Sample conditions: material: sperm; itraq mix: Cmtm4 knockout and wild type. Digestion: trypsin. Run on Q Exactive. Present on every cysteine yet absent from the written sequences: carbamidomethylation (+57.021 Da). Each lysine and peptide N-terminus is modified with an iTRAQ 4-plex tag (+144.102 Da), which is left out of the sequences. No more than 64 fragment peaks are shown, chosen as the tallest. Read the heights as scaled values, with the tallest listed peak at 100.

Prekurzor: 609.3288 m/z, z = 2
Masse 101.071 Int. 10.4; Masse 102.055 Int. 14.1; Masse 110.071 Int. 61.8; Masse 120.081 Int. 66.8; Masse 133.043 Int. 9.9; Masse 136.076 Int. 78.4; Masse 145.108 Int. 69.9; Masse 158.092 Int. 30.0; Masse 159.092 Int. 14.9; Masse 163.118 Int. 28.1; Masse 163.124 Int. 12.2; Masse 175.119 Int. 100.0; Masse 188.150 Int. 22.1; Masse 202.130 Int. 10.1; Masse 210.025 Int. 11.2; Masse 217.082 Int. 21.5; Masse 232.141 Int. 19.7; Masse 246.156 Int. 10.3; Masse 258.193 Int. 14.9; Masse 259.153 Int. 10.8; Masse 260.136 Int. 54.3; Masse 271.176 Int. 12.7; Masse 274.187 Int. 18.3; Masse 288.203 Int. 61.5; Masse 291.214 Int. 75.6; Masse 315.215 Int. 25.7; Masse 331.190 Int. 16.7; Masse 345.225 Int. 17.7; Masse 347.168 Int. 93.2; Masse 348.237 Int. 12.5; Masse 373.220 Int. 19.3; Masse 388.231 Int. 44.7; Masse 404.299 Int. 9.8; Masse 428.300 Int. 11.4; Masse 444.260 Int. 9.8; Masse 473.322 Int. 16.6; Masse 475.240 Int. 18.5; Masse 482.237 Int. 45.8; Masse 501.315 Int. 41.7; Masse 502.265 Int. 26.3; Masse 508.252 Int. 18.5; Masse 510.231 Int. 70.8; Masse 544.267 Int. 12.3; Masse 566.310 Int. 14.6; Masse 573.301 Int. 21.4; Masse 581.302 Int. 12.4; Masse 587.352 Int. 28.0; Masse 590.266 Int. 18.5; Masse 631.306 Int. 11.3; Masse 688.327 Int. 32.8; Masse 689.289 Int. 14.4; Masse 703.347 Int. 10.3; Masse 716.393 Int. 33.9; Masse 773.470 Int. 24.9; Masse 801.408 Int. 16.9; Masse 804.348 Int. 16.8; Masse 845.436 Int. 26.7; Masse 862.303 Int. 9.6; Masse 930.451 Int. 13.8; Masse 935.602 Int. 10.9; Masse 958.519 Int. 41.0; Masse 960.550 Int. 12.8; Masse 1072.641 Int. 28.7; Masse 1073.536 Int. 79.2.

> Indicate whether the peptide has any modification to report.
No, none to report.

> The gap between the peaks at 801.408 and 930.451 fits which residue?
Gap: 129.043 | Match: glutamate (E) | Residue mass: 129.043

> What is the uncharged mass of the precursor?
1216.643 Da. Working: subtract the proton mass 1.00728 from the m/z, then multiply by 2.

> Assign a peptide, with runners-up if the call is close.
DLEEGLELR (very strong)

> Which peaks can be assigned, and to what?
imm(E) 102.06
cleaved tag 145.11
y1-NH3 158.09
y1 175.12
a1 232.14
b1 260.14
y2-NH3 271.18
y2 288.20
a2 345.23
b2 373.22
b3 502.27
y5 587.35
b4 631.31
b5 688.33
y6 716.39
b6 801.41
y7 845.44
b7 930.45
y8 958.52

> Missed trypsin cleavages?
No missed sites.

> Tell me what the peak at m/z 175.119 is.
The ion observed at m/z 175.119 is y1. It represents the last residue (R), charge 1+.

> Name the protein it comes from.
Peroxisomal ATPase PEX6 (Pex6, Q99LC9), residues 933 to 941.

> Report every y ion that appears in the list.
y1, y2, y5, y6, y7 and y8.